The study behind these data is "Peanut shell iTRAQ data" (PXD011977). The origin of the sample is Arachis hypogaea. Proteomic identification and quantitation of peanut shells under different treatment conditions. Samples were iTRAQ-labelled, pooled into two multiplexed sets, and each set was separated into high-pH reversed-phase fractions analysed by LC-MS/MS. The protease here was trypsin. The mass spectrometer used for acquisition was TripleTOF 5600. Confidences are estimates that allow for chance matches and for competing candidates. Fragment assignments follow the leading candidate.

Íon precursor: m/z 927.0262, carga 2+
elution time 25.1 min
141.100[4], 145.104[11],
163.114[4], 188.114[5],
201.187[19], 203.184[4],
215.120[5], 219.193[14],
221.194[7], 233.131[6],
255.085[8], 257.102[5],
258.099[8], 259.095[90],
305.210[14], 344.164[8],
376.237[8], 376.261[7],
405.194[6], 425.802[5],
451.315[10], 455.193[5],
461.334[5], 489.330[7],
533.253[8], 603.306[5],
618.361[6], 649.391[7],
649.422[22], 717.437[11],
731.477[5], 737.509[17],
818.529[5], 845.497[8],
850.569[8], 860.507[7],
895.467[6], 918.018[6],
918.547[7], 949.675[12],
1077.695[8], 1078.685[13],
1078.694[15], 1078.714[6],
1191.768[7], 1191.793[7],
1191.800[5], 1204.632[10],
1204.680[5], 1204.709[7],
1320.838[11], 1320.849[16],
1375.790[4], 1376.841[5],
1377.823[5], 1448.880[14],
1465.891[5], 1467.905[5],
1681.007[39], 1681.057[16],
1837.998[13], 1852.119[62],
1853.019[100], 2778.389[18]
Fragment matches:
m/z 451.315: y1
m/z 649.422: y3
m/z 895.467: y5
m/z 376.261: b1
m/z 489.330: b2
m/z 618.361: b3
m/z 717.437: b4
m/z 845.497: b5
m/z 1204.632: b8
m/z 461.334: a2
m/z 918.018: prec-H2O^2
m/z 918.547: prec-NH3^2
m/z 305.210: tag ion
Interpretation: (+304.21)-ALEVQIMDPTK(+304.21)
Conf.: 90%
Theoretical neutral mass: 1852.0589 Da; Precursor mass error: -11.4 ppm; Neutral mass: 1852.038 Da